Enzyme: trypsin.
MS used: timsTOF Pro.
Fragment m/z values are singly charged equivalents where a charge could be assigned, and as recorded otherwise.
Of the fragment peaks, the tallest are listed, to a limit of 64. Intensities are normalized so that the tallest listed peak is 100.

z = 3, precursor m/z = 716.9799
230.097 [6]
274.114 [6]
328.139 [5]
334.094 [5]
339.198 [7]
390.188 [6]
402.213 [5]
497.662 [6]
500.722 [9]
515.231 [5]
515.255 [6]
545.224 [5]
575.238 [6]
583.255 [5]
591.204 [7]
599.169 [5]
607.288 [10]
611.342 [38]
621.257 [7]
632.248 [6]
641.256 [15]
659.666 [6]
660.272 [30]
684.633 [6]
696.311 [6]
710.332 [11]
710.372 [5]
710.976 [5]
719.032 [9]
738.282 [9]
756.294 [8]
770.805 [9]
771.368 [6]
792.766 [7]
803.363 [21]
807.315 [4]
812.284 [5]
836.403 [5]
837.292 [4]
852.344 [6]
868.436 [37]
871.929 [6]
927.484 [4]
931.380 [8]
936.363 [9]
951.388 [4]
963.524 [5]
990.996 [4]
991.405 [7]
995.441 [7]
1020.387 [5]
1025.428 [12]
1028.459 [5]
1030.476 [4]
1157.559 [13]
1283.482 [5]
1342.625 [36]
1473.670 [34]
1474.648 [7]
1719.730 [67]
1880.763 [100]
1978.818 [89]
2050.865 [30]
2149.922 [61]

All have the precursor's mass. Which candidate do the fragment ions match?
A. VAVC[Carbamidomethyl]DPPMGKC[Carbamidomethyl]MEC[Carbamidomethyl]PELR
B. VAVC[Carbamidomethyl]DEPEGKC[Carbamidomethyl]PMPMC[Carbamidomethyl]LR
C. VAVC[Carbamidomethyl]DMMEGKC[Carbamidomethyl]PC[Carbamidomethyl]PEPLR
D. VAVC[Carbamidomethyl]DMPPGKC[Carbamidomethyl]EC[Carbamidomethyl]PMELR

C, sequence VAVC[Carbamidomethyl]DMMEGKC[Carbamidomethyl]PC[Carbamidomethyl]PEPLR.

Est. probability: 0.99
Peaks accounted for:
ion	m/z
y10++	607.288
y5	611.342
b11-H2O++	632.248
b11++	641.256
prec-H2O+++	710.976
y6	771.368
b7	807.315
y7	868.436
b16++	931.380
b8	936.363
y17++	1025.428
y8	1028.459
y11	1342.625
y12	1473.670
y14	1719.730
y16	1978.818